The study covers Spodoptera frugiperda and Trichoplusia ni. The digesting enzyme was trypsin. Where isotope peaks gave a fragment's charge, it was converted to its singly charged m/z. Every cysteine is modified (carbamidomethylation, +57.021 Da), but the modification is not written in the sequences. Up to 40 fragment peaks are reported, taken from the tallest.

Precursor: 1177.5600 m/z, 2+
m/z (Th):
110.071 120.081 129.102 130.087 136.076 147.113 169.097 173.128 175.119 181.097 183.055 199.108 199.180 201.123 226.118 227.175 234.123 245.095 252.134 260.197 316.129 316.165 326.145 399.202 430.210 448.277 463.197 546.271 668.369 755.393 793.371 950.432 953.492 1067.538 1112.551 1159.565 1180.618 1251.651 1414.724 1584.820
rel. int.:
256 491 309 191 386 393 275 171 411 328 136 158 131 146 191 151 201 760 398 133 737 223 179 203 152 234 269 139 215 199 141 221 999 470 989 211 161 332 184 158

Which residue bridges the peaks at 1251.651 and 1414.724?
With a residue mass of 163.063, tyrosine (Y) matches the gap of 163.073.

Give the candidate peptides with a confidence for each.
1) M(+15.99)PAFFCGLYALNPTSGYTSLK (confident, 99%)

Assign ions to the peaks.
120.081 -> imm. F, 129.102 -> y1-H2O, 130.087 -> y1-NH3, 136.076 -> imm. Y, 147.113 -> y1, 169.097 -> internal PA, 173.128 -> internal SL-CO, 181.097 -> b2-CH4SO, 199.108 -> internal PT, 201.123 -> internal SL, 245.095 -> b2, 252.134 -> b3-CH4SO, 260.197 -> y2, 316.129 -> b3, 316.165 -> internal PAF, 399.202 -> b4-CH4SO, 448.277 -> y4, 463.197 -> b4, 546.271 -> b5-CH4SO, 668.369 -> y6, 755.393 -> y7, 953.492 -> y9, 1067.538 -> y10, 1180.618 -> y11, 1251.651 -> y12, 1414.724 -> y13, 1584.820 -> y15

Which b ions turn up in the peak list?
b2, b3 and b4.